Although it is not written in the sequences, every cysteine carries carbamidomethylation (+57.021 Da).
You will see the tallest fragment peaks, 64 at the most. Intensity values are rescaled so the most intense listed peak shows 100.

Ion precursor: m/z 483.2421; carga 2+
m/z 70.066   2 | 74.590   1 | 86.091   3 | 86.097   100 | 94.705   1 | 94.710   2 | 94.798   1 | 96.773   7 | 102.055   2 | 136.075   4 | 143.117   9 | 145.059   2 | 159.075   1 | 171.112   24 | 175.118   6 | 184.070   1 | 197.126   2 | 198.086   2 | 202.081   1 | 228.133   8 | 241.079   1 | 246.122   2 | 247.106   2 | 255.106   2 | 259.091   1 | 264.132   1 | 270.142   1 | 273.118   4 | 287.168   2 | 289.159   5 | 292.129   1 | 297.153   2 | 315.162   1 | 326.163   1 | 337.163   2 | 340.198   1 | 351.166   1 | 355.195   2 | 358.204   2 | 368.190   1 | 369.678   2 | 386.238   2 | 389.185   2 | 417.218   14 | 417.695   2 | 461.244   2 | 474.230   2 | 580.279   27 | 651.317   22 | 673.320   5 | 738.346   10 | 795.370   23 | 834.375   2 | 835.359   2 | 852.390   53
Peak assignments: 175.118 = y1+ +R, 289.159 = y2+ +N, 417.218 = y3+ +Q, 580.279 = y4+ +Y, 651.317 = y5+ +A, 326.163 = y5++, 738.346 = y6+ +S, 369.678 = y6++, 795.370 = y7+ +G, 852.390 = y8+ +G, 171.112 = b2+ +LG, 228.133 = b3+ +G, 315.162 = b4+ +S, 389.185 = y7-H2O++, 834.375 = y8-H2O+, 835.359 = y8-NH3+, 417.695 = y8-H2O++, 297.153 = b4-H2O+, 368.190 = b5-H2O+, 143.117 = a2+, 287.168 = a4+, 145.059 = int. GS, 159.075 = int. SA, 184.070 = int. GGS-H2O, 202.081 = int. GGS, 264.132 = int. YQ-CO, 273.118 = int. GGSA, 292.129 = int. YQ, 86.097 = imm(L/I), 136.075 = imm(Y)
Proposed sequence: LGGSAYQNR
Match confidence: firm
Modifications: none
Monoisotopic mass: 964.4726 Da
Precursor mass error: -3.1 ppm
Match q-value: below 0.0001
Precursor neutral mass: 964.470 Da

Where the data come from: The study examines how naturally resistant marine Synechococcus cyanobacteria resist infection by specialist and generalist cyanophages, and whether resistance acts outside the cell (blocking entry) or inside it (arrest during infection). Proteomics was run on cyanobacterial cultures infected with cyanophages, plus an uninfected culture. The sample: organism: Synechococcus; treatment: cyanophage infection. Enzyme used for proteolysis: trypsin. Note that the data were acquired on Q Exactive with HCD fragmentation.